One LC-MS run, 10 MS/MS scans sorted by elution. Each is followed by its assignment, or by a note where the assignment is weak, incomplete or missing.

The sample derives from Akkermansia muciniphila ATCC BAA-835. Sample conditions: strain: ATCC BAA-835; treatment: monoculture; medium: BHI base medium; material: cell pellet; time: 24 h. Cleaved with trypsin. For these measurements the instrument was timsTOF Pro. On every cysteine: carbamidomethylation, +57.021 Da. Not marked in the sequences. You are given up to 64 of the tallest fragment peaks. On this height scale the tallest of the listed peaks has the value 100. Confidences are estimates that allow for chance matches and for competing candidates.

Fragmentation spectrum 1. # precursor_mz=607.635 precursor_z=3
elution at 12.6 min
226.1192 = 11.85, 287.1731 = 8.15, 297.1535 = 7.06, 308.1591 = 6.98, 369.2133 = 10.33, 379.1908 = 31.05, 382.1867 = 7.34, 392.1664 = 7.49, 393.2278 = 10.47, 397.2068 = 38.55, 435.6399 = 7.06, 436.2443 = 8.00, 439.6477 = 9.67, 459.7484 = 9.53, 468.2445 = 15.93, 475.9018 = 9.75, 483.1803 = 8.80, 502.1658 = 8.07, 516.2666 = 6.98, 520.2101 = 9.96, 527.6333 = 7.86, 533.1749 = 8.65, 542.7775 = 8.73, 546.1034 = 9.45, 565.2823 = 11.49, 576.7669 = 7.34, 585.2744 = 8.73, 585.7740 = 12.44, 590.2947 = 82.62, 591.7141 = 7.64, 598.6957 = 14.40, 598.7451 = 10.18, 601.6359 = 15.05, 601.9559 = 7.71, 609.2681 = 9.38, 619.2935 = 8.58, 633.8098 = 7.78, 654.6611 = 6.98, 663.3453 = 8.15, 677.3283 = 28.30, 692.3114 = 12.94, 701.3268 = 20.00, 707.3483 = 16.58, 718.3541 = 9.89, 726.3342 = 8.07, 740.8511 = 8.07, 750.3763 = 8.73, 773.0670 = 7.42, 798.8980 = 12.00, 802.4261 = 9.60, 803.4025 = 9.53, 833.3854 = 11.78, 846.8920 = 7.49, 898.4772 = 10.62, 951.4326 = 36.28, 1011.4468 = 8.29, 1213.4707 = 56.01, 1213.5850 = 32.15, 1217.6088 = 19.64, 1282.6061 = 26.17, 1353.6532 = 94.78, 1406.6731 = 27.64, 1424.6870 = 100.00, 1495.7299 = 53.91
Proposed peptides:
- (-18.01)-ELTAAALHQADQPSGAMK (0.70)
Peak annotations: y14 1424.6870, y13 1353.6532, y6 590.2947, y15 1495.7299, b4 397.2068, b12-H2O 1213.5850, b4-H2O 379.1908, y13++ 677.3283, y14-H2O 1406.6731, y12 1282.6061, y7-NH3 701.3268, b5 468.2445, precursor-H2O+++ 601.6359, y11++ 13C 585.7740, y16++ 798.8980, int(QP) 226.1192, y8 833.3854, a4 369.2133, y7 718.3541, y11++ 585.2744, precursor-NH3+++ 601.9559, b3-H2O 308.1591

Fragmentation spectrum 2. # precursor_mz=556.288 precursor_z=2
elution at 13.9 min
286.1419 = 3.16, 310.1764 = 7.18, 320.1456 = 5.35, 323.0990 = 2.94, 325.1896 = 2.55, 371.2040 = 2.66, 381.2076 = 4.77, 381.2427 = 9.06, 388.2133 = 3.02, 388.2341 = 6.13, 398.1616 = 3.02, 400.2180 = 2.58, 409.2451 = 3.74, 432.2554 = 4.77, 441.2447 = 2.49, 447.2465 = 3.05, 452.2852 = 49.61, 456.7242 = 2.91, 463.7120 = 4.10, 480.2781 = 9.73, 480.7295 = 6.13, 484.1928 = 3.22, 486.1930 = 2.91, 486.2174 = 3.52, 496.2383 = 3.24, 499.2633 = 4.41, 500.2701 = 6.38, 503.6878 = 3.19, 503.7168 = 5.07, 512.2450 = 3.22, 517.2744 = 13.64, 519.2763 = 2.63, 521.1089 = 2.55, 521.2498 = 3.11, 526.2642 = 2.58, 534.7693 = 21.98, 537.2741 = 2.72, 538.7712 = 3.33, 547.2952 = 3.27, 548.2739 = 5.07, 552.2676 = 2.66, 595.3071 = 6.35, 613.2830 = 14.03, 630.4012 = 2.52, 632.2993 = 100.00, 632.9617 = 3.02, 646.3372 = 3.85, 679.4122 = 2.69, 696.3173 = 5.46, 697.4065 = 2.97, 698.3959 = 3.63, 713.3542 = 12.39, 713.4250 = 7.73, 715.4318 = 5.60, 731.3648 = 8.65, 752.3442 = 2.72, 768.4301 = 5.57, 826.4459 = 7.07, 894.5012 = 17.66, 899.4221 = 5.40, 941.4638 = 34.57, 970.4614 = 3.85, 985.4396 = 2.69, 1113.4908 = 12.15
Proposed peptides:
- AVD(-18.01)LVDEAAAR (0.30)
Peak annotations: y6 632.2993, a5 452.2852, y9 941.4638, y5 517.2744, y7-H2O 713.3542, b5 480.2781, y7 731.3648, int(VD(-18.01)L) 310.1764, y8-H2O 826.4459, b6 595.3071, y4 388.2341, b4 381.2076, y5-H2O 499.2633, int(VD(-18.01)LV) 409.2451, precursor-H2O++ 547.2952, y4-NH3 371.2040

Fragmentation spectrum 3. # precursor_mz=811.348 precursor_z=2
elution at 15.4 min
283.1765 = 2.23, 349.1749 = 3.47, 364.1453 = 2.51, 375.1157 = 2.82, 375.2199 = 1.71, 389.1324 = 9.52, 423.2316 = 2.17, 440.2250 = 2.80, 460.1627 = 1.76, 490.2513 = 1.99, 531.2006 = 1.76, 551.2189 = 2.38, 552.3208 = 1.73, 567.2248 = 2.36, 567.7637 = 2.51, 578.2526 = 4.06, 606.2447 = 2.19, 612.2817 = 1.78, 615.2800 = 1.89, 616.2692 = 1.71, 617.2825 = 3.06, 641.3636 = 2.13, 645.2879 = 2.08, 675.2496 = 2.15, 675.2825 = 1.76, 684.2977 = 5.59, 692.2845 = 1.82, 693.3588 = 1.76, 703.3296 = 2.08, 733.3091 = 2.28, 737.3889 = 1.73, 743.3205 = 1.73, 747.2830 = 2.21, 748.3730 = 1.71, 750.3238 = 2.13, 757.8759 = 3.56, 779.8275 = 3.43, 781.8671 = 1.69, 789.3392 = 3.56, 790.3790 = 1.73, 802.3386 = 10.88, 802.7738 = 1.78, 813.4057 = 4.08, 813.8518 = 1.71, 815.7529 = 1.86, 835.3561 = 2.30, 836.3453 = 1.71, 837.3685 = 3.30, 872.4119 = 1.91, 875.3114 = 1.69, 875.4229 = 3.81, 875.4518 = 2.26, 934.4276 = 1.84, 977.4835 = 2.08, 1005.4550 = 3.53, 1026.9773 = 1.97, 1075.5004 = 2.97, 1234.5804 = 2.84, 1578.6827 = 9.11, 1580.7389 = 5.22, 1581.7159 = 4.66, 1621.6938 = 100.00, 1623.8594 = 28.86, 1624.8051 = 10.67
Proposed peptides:
- CPMASAEQAWN(+0.98)DLK (0.35)
Peak annotations: precursor 1621.6938, precursor-H2O++ 802.3386, b3 389.1324, y7 875.4229, y11++ 617.2825, y9 1075.5004, b7 747.2830, y4 490.2513, b4 460.1627, y3 375.2199

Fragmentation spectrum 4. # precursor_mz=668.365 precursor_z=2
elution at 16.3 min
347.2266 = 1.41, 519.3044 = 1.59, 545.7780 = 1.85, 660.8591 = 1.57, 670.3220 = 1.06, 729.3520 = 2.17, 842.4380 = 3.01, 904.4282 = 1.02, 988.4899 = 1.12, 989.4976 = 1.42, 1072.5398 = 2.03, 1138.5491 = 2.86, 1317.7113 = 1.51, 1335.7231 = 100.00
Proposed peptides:
- VRDEATGLFTVK (0.90)
Explained intensity: 91%
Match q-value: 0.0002
From protein: Thioredoxin reductase (Amuc_1269, B2URK9)
Peak annotations: precursor 1335.7231, b8 842.4380, b7 729.3520, b10-H2O 1072.5398, b10++ 545.7780, b9 989.4976, y3 347.2266

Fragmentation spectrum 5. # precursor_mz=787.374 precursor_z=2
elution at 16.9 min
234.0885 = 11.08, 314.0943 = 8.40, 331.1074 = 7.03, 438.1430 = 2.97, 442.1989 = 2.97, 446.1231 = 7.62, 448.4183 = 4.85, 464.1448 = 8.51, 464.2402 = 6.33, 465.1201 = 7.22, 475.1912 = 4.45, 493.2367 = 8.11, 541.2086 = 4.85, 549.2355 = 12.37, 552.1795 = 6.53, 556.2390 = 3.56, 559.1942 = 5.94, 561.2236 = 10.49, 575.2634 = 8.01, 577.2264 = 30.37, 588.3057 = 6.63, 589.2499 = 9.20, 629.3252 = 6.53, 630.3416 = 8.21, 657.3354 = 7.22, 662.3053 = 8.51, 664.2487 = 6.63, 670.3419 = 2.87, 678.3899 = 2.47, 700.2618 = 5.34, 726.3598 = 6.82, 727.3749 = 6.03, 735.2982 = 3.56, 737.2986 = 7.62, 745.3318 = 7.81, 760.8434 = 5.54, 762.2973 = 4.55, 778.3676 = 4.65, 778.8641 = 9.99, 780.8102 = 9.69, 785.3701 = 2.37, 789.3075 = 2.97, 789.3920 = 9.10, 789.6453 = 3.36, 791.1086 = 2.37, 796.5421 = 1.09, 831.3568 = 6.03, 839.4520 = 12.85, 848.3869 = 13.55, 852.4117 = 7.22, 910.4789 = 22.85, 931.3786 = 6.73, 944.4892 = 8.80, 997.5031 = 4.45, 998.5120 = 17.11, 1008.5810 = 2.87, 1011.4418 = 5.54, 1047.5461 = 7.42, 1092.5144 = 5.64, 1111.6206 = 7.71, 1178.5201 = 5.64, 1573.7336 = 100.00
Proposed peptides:
- CTSDLSALYVDTTK (0.99)
Explained intensity: 50%
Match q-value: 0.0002
From protein: Isoleucine--tRNA ligase (ileS, B2UM84)
Peak annotations: precursor 1573.7336, b5 577.2264, y8 910.4789, b8 848.3869, y7 839.4520, a5 549.2355, a2 234.0885, precursor-NH3++ 778.8641, b4 464.1448, b3-H2O 331.1074, y6 726.3598, b6 664.2487, y4 464.2402, b10-H2O 1092.5144, b9 1011.4418, precursor-H2O++ 778.3676, y9 997.5031, b7 735.2982

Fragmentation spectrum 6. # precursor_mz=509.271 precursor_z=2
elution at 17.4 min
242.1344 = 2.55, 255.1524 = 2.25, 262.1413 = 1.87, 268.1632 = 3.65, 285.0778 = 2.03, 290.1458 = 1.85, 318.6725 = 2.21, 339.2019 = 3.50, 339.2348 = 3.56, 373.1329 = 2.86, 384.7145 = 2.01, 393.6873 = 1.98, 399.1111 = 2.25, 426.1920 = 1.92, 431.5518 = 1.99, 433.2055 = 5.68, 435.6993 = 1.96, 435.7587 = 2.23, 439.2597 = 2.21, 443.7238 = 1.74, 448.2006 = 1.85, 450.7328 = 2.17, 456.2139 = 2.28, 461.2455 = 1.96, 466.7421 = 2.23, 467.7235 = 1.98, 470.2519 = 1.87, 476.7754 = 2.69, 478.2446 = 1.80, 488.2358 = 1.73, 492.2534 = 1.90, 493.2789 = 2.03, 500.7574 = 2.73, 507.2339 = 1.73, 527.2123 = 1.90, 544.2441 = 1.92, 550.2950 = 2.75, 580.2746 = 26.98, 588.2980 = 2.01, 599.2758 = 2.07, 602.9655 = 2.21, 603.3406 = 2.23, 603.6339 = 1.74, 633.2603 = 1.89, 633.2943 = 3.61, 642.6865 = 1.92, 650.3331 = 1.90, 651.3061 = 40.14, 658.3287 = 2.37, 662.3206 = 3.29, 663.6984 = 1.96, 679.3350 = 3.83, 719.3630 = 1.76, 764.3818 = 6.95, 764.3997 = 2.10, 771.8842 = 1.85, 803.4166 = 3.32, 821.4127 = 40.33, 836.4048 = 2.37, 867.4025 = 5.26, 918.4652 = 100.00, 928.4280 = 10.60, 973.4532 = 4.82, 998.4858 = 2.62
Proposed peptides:
- VPGIAFGNDK (0.99)
Explained intensity: 64%
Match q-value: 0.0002
From protein: Aminotransferase (Amuc_1589, B2ULM2)
Peak annotations: y9 918.4652, y8 821.4127, y6 651.3061, y5 580.2746, y4 433.2055, y6-H2O 633.2943, int(PGIA) 339.2019, y8-H2O 803.4166, precursor-NH3++ 500.7574, y9-H2O++ 450.7328, y7 764.3997, y2 262.1413

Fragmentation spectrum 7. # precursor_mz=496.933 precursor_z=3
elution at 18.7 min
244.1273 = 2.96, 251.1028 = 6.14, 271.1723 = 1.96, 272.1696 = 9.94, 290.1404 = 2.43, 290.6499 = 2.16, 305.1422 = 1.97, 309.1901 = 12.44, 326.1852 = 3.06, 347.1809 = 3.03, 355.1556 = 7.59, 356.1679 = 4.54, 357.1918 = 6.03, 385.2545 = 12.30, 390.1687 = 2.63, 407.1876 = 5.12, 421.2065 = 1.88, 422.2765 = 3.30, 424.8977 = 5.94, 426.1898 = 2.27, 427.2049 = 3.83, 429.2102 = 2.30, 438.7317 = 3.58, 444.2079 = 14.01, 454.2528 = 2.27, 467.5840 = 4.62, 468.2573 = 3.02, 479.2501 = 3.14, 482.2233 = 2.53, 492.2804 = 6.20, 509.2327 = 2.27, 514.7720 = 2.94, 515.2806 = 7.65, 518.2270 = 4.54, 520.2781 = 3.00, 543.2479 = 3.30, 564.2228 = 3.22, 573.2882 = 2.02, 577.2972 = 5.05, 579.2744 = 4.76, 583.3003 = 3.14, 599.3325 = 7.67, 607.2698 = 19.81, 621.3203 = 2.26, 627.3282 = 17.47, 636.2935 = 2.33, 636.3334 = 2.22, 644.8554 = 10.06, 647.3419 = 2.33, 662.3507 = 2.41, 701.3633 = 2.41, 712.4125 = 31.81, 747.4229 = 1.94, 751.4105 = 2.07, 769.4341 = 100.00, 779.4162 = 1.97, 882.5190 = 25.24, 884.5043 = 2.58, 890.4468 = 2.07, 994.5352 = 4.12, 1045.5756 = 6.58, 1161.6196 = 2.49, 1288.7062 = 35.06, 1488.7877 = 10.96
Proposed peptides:
- AEKDYIGLT(-18.01)MLPR (0.85)
Explained intensity: 63%
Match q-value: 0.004
From protein: Small ribosomal subunit protein uS14 (rpsN, B2UP25)
Peak annotations: y7 769.4341, y11 1288.7062, y6 712.4125, y8 882.5190, b5 607.2698, b4 444.2079, y3 385.2545, precursor 1488.7877, y11++ 644.8554, y2 272.1696, y5 599.3325, y9 1045.5756, int(KDY) 407.1876, a5 579.2744, int(KDYI) 520.2781, int(KD) 244.1273, y11-NH3++ 636.3334, b8 890.4468

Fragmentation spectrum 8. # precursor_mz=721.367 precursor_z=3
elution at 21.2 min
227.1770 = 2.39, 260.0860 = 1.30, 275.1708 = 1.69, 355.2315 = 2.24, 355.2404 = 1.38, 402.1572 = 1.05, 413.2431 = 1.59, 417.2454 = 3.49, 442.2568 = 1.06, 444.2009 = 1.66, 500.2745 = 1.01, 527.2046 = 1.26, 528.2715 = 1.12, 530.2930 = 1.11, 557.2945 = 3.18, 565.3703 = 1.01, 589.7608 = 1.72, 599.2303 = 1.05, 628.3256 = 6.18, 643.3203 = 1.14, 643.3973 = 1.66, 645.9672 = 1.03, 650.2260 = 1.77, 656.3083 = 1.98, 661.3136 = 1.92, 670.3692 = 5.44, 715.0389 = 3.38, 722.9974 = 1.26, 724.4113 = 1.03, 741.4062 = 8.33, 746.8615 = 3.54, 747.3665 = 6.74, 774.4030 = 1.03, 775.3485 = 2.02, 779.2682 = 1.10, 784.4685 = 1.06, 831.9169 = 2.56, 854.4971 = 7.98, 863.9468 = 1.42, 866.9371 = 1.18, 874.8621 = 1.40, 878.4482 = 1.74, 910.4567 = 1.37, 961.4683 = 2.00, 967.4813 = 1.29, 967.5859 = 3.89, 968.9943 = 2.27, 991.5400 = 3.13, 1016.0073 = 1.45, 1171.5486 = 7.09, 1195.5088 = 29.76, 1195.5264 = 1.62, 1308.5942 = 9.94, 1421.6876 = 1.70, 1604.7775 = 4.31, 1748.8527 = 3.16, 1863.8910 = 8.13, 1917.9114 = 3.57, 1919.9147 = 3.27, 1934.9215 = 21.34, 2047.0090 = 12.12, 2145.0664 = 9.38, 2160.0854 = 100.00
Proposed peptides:
- ILADSGIAIIPADNLDEAAQK + an aluminium ion in place of three protons (+23.958 Da) (site open) (0.90)
From protein: Succinate--CoA ligase [ADP-forming] subunit beta (sucC, B2UMH5)
Peak annotations: y11 1195.5088, y12 1308.5942, b8 741.4062, b9 854.4971, b7 670.3692, b10 967.5859, y19-H2O 1917.9114, y14++ 746.8615, y4 417.2454, b6 557.2945, y16++ 831.9169, b2 227.1770, int(GIAI) 355.2315, y6 661.3136, y13 1421.6876, y2 275.1708, b4 413.2431, y20-H2O++ 1016.0073, int(DSG) 260.0860, y17-NH3++ 866.9371, y5-H2O 528.2715, y7 774.4030, b5 500.2745

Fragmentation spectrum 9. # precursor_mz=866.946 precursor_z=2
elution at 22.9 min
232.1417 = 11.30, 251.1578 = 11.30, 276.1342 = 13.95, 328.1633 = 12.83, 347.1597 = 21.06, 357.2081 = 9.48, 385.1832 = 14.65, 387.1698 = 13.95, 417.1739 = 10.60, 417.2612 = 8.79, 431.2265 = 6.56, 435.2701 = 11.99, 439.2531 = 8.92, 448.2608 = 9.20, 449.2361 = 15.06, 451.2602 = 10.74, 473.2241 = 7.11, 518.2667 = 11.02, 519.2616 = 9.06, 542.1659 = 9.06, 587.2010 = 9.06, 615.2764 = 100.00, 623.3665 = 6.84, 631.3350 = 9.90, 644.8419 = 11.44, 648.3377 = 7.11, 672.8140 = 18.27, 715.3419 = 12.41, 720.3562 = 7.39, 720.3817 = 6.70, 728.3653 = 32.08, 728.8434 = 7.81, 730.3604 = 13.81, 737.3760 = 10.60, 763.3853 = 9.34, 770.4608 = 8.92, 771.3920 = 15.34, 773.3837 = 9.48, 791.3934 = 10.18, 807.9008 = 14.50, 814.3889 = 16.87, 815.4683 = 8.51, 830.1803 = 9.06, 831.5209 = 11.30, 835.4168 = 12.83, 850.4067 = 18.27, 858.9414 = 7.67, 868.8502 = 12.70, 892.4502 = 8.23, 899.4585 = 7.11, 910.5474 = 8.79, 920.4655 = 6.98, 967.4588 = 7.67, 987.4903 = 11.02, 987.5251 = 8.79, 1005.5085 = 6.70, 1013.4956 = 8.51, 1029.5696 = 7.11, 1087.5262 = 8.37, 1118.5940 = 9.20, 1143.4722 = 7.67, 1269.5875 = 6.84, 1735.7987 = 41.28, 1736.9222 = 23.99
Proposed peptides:
- TLSFSIADGILPGNN(+0.98)GR (0.55)
- TLSFSIADGILPGNNGR(+0.98) (0.10)
Peak annotations (best match): y6 615.2764, y7 728.3653, y3 347.1597, b4 449.2361, y16-NH3++ 807.9008, b8 835.4168, y2 232.1417, b5-H2O 518.2667, b6-H2O 631.3350, b11 1118.5940, b10-H2O 987.5251, y10 1013.4956, b9 892.4502, b7 720.3817, b10 1005.5085, b4-H2O 431.2265

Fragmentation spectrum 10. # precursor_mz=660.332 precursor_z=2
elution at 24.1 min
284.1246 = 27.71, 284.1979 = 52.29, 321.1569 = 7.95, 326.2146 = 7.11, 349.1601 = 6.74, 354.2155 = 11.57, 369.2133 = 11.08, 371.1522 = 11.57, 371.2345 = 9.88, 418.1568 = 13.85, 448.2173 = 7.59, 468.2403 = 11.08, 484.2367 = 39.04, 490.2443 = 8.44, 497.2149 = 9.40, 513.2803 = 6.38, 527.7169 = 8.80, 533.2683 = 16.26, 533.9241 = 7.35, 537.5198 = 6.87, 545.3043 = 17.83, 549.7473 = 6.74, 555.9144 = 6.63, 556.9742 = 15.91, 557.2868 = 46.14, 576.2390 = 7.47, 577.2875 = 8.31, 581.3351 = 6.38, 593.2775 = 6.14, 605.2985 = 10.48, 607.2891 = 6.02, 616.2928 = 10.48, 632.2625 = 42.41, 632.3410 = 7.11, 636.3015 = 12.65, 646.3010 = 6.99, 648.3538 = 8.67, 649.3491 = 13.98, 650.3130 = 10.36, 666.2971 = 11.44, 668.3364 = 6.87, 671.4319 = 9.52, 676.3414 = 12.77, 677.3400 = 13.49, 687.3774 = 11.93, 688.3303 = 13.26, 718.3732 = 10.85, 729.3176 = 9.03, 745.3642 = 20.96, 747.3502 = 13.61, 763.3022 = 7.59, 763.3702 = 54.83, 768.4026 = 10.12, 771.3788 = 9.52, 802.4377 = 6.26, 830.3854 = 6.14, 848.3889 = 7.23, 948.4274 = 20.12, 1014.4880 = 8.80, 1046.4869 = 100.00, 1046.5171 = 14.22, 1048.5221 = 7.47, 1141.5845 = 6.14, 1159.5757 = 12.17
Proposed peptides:
- LAVMGGFSPADLAA (0.75)
Peak annotations: b11 1046.4869, b8 763.3702, b3 284.1979, y6 557.2868, b8-H2O 745.3642, b7 676.3414, b12 1159.5757, int(SPAD) 371.1522, int(PADLA) 468.2403, y9-H2O 830.3854